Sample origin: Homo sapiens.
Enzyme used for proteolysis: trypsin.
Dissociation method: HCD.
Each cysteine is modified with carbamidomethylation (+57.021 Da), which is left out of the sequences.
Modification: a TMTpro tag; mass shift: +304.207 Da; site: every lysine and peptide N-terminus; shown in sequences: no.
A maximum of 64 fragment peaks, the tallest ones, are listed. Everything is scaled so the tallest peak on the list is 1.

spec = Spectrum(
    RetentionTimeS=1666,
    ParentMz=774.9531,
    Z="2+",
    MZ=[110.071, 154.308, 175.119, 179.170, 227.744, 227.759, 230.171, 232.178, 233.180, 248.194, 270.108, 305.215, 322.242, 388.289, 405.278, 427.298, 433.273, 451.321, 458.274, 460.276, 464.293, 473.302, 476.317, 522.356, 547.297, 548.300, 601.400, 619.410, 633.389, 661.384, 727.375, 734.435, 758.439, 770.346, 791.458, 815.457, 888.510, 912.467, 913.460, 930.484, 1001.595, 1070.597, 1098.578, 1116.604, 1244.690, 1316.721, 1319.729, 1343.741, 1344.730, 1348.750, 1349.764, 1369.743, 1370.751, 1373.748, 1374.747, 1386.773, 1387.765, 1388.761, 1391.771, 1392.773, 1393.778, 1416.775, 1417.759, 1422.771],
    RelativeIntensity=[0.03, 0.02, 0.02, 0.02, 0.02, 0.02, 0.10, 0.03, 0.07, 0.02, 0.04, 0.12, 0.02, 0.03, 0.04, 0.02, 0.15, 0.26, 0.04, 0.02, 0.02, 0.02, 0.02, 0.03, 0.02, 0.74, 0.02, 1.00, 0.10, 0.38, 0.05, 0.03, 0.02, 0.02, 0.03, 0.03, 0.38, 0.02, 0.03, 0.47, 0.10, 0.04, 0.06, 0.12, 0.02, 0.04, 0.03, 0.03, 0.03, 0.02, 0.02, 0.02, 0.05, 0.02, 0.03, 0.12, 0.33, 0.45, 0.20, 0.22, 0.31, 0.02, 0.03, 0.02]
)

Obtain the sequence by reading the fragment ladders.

Charge 2+ and m/z 774.9531 put the neutral mass of the precursor at 1547.892 Da.

The y series goes from the C-terminus, and its starting value is water plus a proton (19.018):
y1 451.321: +432.303 = K(+304.21)
y2 522.356: +71.035 = A
y3 619.410: +97.054 = P
y4 734.435: +115.025 = D
y5 791.458: +57.023 = G
y6 888.510: +97.052 = P
y7 1001.595: +113.085 = L/I
What is left from the last y ion to MH+: 547.30 = a gap, perhaps D + Q, or E + N, or G + W, after taking off the terminal +304.21

With a proton (1.007) as the starting point, the b ladder from the N-terminus reads:
b1 433.273: +432.266 = Q with the terminal +304.21
b2 548.300: +115.027 = D
b3 661.384: +113.084 = L/I
b4 758.439: +97.055 = P
b5 815.457: +57.018 = G
b6 930.484: +115.027 = D
b8 1098.578: +168.094 = a gap, perhaps A + P
What is left from the last b ion to MH+ less water: 432.31 = K(+304.21)

Matched peptide: QDLPGDPAK. Calculated mass: 1547.880 Da. These steps cannot tell L from I.

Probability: 90%
Peaks accounted for: internal-PGD at 270.11; whole tag at 305.22; a1+ at 405.28; b1+ at 433.27; y1+ at 451.32; y2+ at 522.36; b2+ at 548.30; y3-H2O+ at 601.40; y3+ at 619.41; a3+ at 633.39; b3+ at 661.38; y4+ at 734.44; b4+ at 758.44; y5+ at 791.46; b5+ at 815.46; y6+ at 888.51; b6-H2O+ at 912.47; b6-NH3+ at 913.46; b6+ at 930.48; y7+ at 1001.60; b8+ at 1098.58